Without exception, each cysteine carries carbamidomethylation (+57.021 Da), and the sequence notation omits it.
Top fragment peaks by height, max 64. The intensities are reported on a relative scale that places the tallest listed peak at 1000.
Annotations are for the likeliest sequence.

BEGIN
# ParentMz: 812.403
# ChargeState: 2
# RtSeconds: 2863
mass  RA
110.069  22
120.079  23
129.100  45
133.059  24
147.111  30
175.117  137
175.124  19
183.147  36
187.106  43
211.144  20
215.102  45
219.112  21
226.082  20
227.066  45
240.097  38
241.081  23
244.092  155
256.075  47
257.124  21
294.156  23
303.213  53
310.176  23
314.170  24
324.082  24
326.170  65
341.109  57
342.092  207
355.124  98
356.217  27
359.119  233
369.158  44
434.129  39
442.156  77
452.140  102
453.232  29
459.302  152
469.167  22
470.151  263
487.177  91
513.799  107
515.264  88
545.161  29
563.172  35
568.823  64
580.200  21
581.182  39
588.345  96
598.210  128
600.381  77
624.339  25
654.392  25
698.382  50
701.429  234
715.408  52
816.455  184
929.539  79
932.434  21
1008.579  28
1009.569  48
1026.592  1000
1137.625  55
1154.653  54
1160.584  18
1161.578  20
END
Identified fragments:
175.12 → y1 +R
303.21 → y2 +K
459.30 → y4 +GV
588.35 → y5 +E
701.43 → y6 +L
816.46 → y7 +D
929.54 → y8 +L
1026.59 → y9 +P
513.80 → y9(2+)
1154.65 → y10 +Q
227.07 → b2 +[Gln->pyro-Glu]-QD
342.09 → b3 +D
470.15 → b4 +Q
598.21 → b5 +Q
1008.58 → y9-H2O
1009.57 → y9-NH3
1137.63 → y10-NH3
568.82 → y10-H2O(2+)
324.08 → b3-H2O
452.14 → b4-H2O
580.20 → b5-H2O
581.18 → b5-NH3
442.16 → a4
183.15 → int PL-CO
211.14 → int PL
244.09 → int DQ
257.12 → int QQ
326.17 → int PLD
359.12 → int DDQ
487.18 → int DDQQ
Candidates:
* [Gln->pyro-Glu]-QDDQQPLDLEGVKR: 0.99
Modifications: cyclisation to pyroglutamate on the N-terminus
Formula: C68H110N20O26
Calculated mass: 1622.7900 Da
Bond coverage: 11 of 13
Species: Homo sapiens
Measured neutral mass: 1622.791 Da
Residues whose order the peaks leave open: Q1-D2, G11-V12

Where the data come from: Species sampled: Homo sapiens. Digestion protease: trypsin. Spectra were acquired by HCD fragmentation.